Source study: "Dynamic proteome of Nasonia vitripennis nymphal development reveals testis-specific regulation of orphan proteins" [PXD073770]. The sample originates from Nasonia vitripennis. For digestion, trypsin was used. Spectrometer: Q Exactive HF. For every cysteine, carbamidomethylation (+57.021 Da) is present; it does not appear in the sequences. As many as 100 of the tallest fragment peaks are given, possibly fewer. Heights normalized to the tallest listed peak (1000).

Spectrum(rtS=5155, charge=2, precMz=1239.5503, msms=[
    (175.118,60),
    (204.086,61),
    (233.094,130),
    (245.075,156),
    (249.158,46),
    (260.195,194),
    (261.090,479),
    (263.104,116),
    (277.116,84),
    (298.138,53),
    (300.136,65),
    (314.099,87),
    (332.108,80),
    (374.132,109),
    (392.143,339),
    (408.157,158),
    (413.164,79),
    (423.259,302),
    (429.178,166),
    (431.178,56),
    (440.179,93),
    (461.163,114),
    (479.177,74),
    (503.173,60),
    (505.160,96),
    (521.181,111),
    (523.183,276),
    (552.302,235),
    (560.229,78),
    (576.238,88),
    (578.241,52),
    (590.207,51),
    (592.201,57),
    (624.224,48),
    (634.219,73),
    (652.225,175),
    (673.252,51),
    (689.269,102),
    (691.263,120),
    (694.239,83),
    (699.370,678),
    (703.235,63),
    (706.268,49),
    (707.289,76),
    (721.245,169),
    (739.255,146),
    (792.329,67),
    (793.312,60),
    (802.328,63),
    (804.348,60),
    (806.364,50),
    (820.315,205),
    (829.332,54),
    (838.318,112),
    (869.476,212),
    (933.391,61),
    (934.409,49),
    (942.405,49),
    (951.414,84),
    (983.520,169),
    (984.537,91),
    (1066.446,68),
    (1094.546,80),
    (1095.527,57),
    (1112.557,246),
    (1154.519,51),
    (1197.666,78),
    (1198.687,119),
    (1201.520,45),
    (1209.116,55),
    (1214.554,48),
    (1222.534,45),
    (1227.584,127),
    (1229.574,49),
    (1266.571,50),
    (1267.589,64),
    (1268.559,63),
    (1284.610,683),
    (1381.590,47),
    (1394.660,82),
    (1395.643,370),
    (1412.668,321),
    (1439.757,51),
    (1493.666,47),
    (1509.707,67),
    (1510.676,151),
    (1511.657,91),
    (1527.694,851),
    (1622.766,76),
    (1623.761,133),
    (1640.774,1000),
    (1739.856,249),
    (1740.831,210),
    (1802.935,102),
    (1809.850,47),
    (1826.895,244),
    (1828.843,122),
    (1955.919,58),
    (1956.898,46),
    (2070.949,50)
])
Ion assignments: 233.094 is a2, 245.075 is int. DE, 260.195 is y2, 261.090 is b2, 263.104 is int. FD, 277.116 is int. EF, 314.099 is int. DES-18, 332.108 is int. DES, 374.132 is int. EFD-18, 392.143 is int. EFD, 408.157 is b3, 423.259 is y3, 431.178 is int. DESV, 440.179 is int. FEY, 479.177 is int. FDES, 523.183 is b4, 552.302 is y4, 634.219 is b5-18, 652.225 is b5, 699.370 is y5, 721.245 is b6-18, 739.255 is b6, 820.315 is b7-18, 838.318 is b7, 869.476 is y7, 933.391 is b8-18, 951.414 is b8, 983.520 is y8, 1066.446 is b9, 1094.546 is y9-18, 1095.527 is y9-17, 1112.557 is y9, 1227.584 is y10, 1267.589 is y11-17, 1284.610 is y11, 1394.660 is y12-18, 1395.643 is y12-17, 1412.668 is y12, 1510.676 is y13-17, 1527.694 is y13, 1622.766 is y14-18, 1623.761 is y14-17, 1640.774 is y14, 1739.856 is y15, 1809.850 is y16-17, 1826.895 is y16, 1955.919 is y17, 2070.949 is y18
Candidates, best first:
- MEFDESVLDQGDENGIFEYIK 99%
Modifications: none
Theoretical neutral mass: 2477.0944 Da
Share of listed intensity explained: 73%
Bonds covered: 17 of 20
From protein: Apolipophorins (100120378, A0A7M7G5E8)
Residues: 1717-1737
Observed mass: 2477.086 Da
Order taken from the database: M1-E2, G15-I16, I20-K21